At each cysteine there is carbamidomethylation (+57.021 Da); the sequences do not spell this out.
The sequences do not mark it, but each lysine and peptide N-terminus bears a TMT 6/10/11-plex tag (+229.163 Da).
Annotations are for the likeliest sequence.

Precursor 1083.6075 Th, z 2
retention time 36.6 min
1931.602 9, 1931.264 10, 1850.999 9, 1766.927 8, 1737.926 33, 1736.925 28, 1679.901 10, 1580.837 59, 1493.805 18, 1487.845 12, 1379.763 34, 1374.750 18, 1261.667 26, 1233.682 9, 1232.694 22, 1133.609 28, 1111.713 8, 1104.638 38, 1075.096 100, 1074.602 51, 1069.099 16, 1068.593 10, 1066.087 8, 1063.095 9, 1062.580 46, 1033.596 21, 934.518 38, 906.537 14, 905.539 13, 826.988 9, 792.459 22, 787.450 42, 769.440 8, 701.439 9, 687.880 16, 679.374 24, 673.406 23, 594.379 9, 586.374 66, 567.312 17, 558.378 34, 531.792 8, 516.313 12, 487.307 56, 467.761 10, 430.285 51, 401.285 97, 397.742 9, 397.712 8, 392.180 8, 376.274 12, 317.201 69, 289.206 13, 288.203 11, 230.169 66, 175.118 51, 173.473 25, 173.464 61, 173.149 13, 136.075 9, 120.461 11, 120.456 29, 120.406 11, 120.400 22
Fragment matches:
m/z 175.118: y(1) +R
m/z 288.203: y(2) +L
m/z 401.285: y(3) +L
m/z 516.313: y(4) +D
m/z 679.374: y(5) +Y
m/z 792.459: y(6) +L
m/z 905.539: y(7) +L
m/z 1033.596: y(8) +Q
m/z 1104.638: y(9) +A
m/z 1232.694: y(10) +Q
m/z 1379.763: y(11) +F
m/z 1493.805: y(12) +N
m/z 1580.837: y(13) +S
m/z 1679.901: y(14) +V
m/z 1736.925: y(15) +G
m/z 317.201: b(1) +S
m/z 430.285: b(2) +I
m/z 487.307: b(3) +G
m/z 586.374: b(4) +V
m/z 673.406: b(5) +S
m/z 787.450: b(6) +N
m/z 934.518: b(7) +F
m/z 1062.580: b(8) +Q
m/z 1133.609: b(9) +A
m/z 1261.667: b(10) +Q
m/z 1374.750: b(11) +L
m/z 1487.845: b(12) +L
m/z 769.440: b(6)-H2O
m/z 289.206: a(1)
m/z 558.378: a(4)
m/z 1233.682: a(10)
m/z 1074.602: p-H2O 2+
m/z 1075.096: p-NH3 2+
m/z 392.180: int. LYD
m/z 136.075: imm(Y)
m/z 230.169: intact tag
m/z 906.537: y(7) 13C
m/z 1737.926: y(15) 13C
Proposed peptide: SIGVSNFQAQLLYDLLR
Reliability: 0.99
Formula: C96[13C]4H161N24[15N]O28
Bond coverage: 16 of 16
From protein: NAD(P)H-dependent D-xylose reductase-like protein (CTHT_0056950, G0SCE7)
Measured neutral mass: 2165.200 Da
Order not fixed by the main ion series: none

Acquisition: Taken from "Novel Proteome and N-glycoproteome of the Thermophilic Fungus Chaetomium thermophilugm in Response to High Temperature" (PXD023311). Organism(s): Thermochaetoides thermophila. The sample: strain: CGMCC 3.17990; material: mycelium; medium: CCM medium; time: 3 days growth; temperature: 30, 50 and 55 °C mixed in one TMT set; fraction: 12. Proteins were cut into peptides with trypsin. Fragmentation was carried out by HCD, with Q Exactive Plus as the instrument.